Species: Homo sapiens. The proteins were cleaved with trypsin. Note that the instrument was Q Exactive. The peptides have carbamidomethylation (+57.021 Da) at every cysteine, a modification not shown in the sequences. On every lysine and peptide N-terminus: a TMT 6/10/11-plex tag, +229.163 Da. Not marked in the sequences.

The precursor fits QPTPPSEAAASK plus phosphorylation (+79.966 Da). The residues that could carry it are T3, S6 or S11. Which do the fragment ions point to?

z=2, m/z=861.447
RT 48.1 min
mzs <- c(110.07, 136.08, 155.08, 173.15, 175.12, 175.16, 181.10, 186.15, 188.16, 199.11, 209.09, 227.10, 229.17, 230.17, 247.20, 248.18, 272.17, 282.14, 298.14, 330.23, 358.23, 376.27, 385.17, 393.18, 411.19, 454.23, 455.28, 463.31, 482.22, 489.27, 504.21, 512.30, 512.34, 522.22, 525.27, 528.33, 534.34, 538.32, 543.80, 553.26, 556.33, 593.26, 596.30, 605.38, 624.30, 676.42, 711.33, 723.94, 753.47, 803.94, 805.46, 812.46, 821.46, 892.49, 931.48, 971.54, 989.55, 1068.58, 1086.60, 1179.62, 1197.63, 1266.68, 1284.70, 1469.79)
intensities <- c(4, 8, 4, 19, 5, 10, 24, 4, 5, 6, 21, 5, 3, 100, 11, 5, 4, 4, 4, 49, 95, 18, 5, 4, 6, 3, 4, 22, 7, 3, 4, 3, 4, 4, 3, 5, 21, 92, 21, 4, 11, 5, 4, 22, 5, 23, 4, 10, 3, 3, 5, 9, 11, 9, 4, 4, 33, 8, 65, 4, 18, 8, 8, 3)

y9++ at 543.80, y8+ at 989.55 and y9+ at 1086.60 can be explained by T3 but not by S6. Evidence: y5+ at 676.42, y8+ at 989.55 and y9+ at 1086.60. Fits T3. Does not fit S11. Modification site T3, peptide QPT[Phospho]PPSEAAASK.

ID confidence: 0.99
Peak labels: tag ion 230.17; b1+ 358.23; b3-H3PO4+ 538.32; y9+ 1086.60; a1+ 330.23; y8+ 989.55; y5+ 676.42; y2+ 463.31; y4+ 605.38; y3+ 534.34; y9++ 543.80; y1+ 376.27; y7+ 892.49; prec-H3PO4++ 812.46; y9-H2O+ 1068.58; y11-H3PO4+ 1266.68; int. PPSEA 482.22; int. PPSE 411.19; y6+ 805.46; int. PSEA 385.17; int. PPS 282.14; b2+ 455.28; y8-H2O+ 971.54; int. PPSEAA 553.26